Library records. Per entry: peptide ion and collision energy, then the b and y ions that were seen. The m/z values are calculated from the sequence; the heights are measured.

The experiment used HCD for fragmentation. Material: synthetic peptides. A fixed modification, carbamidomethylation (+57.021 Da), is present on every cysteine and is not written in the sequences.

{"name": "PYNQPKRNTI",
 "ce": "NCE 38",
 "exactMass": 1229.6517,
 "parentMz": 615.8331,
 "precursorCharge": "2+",
 "mz": [261.123,375.166,503.294,567.307,631.389,728.441,856.500,970.543,1133.606],
 "rel_int": [42,28,9,10,7,100,18,55,24],
 "label": ["b2","b3","y4","y9++","y5","y6","y7","y8","y9"]}

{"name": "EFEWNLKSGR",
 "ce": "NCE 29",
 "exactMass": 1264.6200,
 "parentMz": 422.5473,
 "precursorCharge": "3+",
 "mz": [175.119,224.137,232.140,277.118,280.679,319.172,337.701,430.741,447.267,495.262,560.352,568.796,674.394,860.474],
 "rel_int": [8,6,8,5,13,77,53,100,78,58,45,8,51,5],
 "label": ["y1","y4++","y2","b2","y5++","y3","y6++","y7++","y4","y8++","y5","y9++","y6","y7"]}

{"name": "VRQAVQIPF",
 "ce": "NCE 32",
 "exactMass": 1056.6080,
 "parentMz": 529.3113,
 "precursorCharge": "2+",
 "mz": [166.086,263.139,277.674,341.703,376.223,455.272,554.341,682.399,795.484],
 "rel_int": [4,100,2,3,3,4,11,46,50],
 "label": ["y1","y2","b5++","b6++","y3","b4","b5","b6","b7"]}

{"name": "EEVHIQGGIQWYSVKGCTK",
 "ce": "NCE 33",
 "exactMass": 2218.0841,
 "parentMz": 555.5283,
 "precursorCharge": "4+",
 "mz": [147.113,248.160,259.092,297.157,346.692,390.208,408.191,465.213,471.739,495.220,546.278,564.779,593.308,621.317,628.808,654.340,685.350,692.376,697.354,713.861,742.372,779.408,806.401,850.405,862.943,942.471,963.489,1128.551,1256.609],
 "rel_int": [30,11,5,9,5,30,11,61,57,9,11,93,61,52,64,14,16,34,5,11,36,100,9,14,9,84,5,27,7],
 "label": ["y1","y2","b2","y5++","y6++","y7++","y3","y4","y8++","b4","b10++","y9++","y5","y16+++","y10++","y17+++","y11++","y6","y18+++","y12++","y13++","y7","y14++","b8","y15++","y8","b9","y9","y10"]}

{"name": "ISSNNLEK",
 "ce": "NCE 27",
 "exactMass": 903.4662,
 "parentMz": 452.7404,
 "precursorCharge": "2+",
 "mz": [147.113,201.123,276.155,389.239,396.198,503.282,516.241,617.325,704.357,791.389],
 "rel_int": [3,17,3,2,1,2,2,4,53,100],
 "label": ["y1","b2","y2","y3","y7++","y4","b5","y5","y6","y7"]}

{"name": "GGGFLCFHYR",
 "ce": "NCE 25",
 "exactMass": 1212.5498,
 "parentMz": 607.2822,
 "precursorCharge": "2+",
 "mz": [172.072,175.119,319.140,338.182,391.674,432.224,448.216,475.241,521.750,550.261,578.771,592.255,622.310,739.323,782.340,876.382,895.424,1039.445,1042.493,1099.514],
 "rel_int": [4,23,27,36,10,15,26,31,20,36,11,6,48,4,100,18,55,6,2,2],
 "label": ["b3","y1","b4","y2","y5++","b5","y6++","y3","y7++","y8++","y9++","b6","y4","b7","y5","b8","y6","b9","y7","y8"]}

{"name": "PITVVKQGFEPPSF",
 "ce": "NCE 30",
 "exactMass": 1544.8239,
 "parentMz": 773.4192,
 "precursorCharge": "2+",
 "mz": [166.086,211.144,253.118,312.192,350.171,411.260,447.224,510.329,550.311,598.837,638.424,647.364,690.880,766.482,823.504,970.572,1036.510,1099.615,1135.578,1196.667,1234.647,1335.694],
 "rel_int": [5,19,4,15,22,13,100,9,2,4,2,2,1,3,2,3,5,17,5,3,2,7],
 "label": ["y1","b2","y2","b3","y3","b4","y4","b5","b10++","b11++","b6","b12++","b13++","b7","b8","b9","y9","b10","y10","b11","y11","y12"]}

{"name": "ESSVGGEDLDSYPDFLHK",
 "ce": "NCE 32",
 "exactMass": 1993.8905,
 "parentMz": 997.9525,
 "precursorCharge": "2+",
 "mz": [147.113,217.082,284.172,304.114,397.256,403.182,460.204,517.225,544.324,646.268,659.351,756.404,761.295,768.354,796.865,846.399,874.379,889.915,919.467,933.431,989.406,1006.499,1121.526,1234.610,1349.637,1478.680,1535.701,1592.723,1691.791,1778.823],
 "rel_int": [5,6,40,17,14,2,1,2,29,2,5,100,2,2,7,5,1,3,22,2,1,43,40,22,25,8,18,52,3,1],
 "label": ["y1","b2","y2","b3","y3","b4","b5","b6","y4","b7","y5","y6","b8","y13++","y14++","y15++","b9","y16++","y7","y17++","b10","y8","y9","y10","y11","y12","y13","y14","y15","y16"]}

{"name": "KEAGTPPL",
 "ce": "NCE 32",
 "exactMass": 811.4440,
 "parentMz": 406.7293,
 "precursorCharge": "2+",
 "mz": [229.155,244.129,258.145,292.656,326.207,329.182,341.182,386.203,487.251,584.304],
 "rel_int": [100,1,7,4,58,3,4,4,100,16],
 "label": ["y2","b5++","b2","b6++","y3","b3","b7++","b4","b5","b6"]}

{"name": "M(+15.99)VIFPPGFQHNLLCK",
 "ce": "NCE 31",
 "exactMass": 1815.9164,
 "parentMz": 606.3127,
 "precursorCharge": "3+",
 "mz": [147.113,247.111,307.143,360.195,420.228,507.264,533.312,558.785,607.311,655.837,729.372,784.413,912.472,1116.562,1213.615,1310.667],
 "rel_int": [6,21,15,21,4,1,1,3,25,100,11,6,2,3,17,4],
 "label": ["y1","b2","y2","b3","y3","b4","y4","y9++","y10++","y11++","y12++","y6","y7","y9","y10","y11"]}

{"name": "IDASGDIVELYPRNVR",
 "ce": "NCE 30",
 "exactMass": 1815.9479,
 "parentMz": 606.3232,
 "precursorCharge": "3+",
 "mz": [175.119,229.118,300.155,459.269,523.791,573.325,629.867,687.380,715.891,759.407,794.926,852.439],
 "rel_int": [3,31,4,5,3,11,22,11,41,49,100,89],
 "label": ["y1","b2","b3","y7++","y8++","y9++","y10++","y11++","y12++","y13++","y14++","y15++"]}

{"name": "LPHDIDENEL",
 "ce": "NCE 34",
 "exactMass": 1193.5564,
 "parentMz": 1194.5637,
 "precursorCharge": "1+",
 "mz": [211.144,348.203,463.230,576.314,691.341,820.384,934.427,984.427,1063.469,1081.480],
 "rel_int": [9,43,100,16,18,19,13,62,26,28],
 "label": ["b2","b3","b4","b5","b6","b7","b8","y8","b9","y9"]}